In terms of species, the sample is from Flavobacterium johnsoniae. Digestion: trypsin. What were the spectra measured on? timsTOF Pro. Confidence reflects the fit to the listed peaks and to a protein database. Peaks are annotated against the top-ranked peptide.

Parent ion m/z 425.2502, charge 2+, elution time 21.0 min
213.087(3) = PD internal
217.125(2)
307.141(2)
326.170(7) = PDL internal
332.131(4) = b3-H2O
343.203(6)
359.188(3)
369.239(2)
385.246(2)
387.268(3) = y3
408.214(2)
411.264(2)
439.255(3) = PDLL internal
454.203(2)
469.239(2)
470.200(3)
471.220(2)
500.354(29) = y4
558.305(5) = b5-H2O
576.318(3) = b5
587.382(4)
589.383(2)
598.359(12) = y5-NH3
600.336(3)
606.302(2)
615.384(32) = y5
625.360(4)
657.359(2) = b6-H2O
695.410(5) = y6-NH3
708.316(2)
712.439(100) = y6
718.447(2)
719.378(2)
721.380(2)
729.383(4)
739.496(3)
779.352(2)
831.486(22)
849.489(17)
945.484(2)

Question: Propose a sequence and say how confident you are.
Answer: HPDLLVR, confident